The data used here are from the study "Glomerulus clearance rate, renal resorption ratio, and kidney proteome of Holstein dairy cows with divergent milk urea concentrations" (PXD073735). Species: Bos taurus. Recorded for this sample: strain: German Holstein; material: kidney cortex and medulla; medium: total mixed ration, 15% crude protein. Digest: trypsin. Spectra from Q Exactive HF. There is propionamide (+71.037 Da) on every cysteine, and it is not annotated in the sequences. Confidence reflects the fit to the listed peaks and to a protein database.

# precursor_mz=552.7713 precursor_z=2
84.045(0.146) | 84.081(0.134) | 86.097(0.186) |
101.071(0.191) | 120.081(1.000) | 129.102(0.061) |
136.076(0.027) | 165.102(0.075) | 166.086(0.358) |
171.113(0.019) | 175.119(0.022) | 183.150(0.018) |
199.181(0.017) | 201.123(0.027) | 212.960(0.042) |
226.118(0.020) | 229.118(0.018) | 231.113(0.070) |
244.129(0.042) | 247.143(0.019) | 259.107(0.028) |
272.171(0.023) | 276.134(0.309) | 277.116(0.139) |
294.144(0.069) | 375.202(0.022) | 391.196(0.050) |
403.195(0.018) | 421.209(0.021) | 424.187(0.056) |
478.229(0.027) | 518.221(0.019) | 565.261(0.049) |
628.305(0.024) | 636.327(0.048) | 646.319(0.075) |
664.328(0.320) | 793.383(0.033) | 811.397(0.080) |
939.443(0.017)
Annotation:
166.09 → y1
294.14 → y2
244.13 → b2
391.20 → b3
478.23 → b4
565.26 → b5
664.33 → b6
811.40 → b7
276.13 → y2-H2O
277.12 → y2-NH3
424.19 → y3-NH3
226.12 → b2-H2O
646.32 → b6-H2O
793.38 → b7-H2O
247.14 → int(VF)
375.20 → int(VFQ)
421.21 → int(FSSV)
84.05 → imm(Q-NH3)
84.08 → imm(K-NH3)
101.07 → imm(Q)
120.08 → imm(F)
Sequences that fit:
  KDFSSVFQF (confidence 99%)
PTMs: none
Chemical formula: C53H73N11O15
Calculated mass: 1103.5288 Da
Precursor error: -0.6 ppm
Backbone bonds with an ion: 7 of 8
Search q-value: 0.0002
Protein match: 3-hydroxyisobutyrate dehydrogenase, mitochondrial (HIBADH, Q2HJD7)
Species: Bos taurus
Measured neutral mass: 1103.528 Da